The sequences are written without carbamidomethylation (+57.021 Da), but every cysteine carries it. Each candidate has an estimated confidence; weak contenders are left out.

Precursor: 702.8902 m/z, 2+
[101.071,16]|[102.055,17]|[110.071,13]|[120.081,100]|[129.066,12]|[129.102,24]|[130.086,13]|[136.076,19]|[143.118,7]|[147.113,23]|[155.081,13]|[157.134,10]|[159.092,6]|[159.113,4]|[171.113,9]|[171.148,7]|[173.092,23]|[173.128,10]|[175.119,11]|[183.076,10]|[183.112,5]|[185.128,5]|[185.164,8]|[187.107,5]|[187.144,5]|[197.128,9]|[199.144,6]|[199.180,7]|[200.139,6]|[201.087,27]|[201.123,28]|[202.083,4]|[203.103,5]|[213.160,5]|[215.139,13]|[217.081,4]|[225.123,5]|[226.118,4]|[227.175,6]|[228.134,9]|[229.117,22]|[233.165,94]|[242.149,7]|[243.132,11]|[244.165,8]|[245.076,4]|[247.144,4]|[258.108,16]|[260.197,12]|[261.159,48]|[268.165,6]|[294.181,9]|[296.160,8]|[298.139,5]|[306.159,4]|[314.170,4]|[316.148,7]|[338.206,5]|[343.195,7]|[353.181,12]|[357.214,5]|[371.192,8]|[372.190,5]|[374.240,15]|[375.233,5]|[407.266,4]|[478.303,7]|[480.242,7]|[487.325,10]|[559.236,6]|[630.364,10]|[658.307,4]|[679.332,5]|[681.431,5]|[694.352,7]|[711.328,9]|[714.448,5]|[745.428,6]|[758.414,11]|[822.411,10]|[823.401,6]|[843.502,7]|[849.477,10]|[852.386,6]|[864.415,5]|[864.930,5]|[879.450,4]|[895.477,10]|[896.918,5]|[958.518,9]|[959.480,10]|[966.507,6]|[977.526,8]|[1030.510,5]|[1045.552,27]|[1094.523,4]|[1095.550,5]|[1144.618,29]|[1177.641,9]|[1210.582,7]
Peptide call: FIVSDENLLNLK, 0.99
Modified residues: none
Elemental formula: C64H105N15O20
Share of listed intensity explained: 38%
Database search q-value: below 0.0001
Source protein: Myozenin-1b isoform X1 (myoz1b, A0AC58GV91)
Position in protein: 80-91
Observed mass: 1403.766 Da
Annotated peaks:
102.06  imm. E
120.08  imm. F
129.10  y1-H2O
130.09  y1-NH3
147.11  y1
233.17  a2
260.20  y2
261.16  b2
357.21  y3-NH3
374.24  y3
487.33  y4
714.45  y6
958.52  y8
1045.55  y9
1144.62  y10

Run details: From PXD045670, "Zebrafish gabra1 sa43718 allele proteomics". Sample: Danio rerio. TCA precipitation, PreOmics iST tryptic digestion, C18 nanoLC (180 min gradient), Q Exactive Plus DDA top10 positive mode, label-free spectral counts. Sample details: material: whole brain homogenate. Enzymatic digestion was performed using trypsin.